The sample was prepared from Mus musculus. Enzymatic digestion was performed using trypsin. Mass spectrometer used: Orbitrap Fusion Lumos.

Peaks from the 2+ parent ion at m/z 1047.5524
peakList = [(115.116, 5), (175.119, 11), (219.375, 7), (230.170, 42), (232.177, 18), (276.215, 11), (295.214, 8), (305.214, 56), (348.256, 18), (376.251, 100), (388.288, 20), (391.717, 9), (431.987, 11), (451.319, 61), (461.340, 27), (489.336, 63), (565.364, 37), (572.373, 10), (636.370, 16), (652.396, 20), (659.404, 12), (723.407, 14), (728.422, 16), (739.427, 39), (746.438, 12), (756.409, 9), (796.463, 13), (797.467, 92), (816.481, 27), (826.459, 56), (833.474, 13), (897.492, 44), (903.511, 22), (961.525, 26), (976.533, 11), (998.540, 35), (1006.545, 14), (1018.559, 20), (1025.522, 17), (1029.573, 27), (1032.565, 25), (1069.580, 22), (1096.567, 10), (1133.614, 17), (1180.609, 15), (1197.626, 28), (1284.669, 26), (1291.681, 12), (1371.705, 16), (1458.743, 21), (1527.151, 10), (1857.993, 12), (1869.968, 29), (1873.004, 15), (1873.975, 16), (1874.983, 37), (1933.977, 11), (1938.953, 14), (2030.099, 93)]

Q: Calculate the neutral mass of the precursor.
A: 2093.090 Da, i.e. (m/z − 1.00728) × 2.

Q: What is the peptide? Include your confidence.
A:
1. (+304.21)-ALM(+15.99)SSSQATASSSNK(+304.21) (confidence 0.99)

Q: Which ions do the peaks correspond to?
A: 305.214 tag ion, 348.256 a1, 376.251 b1, 451.319 y1, 461.340 a2, 489.336 b2, 565.364 y2, 572.373 b3-CH4SO, 636.370 b3, 652.396 y3, 659.404 b4-CH4SO, 723.407 b4, 739.427 y4, 746.438 b5-CH4SO, 826.459 y5, 833.474 b6-CH4SO, 897.492 y6, 961.525 b7-CH4SO, 998.540 y7, 1025.522 b7, 1032.565 b8-CH4SO, 1069.580 y8, 1096.567 b8, 1133.614 b9-CH4SO, 1180.609 y9-NH3, 1284.669 y10, 1291.681 b11-CH4SO, 1371.705 y11, 1458.743 y12

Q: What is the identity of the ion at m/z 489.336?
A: m/z: 489.336 | Ion: b2 | Description: the first 2 residues (AL), charge 1+

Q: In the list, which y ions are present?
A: y1, y2, y3, y4, y5, y6, y7, y8, y10, y11 and y12.

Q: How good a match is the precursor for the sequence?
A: Theoretical m/z = 1047.5533, thus error = -0.8 ppm.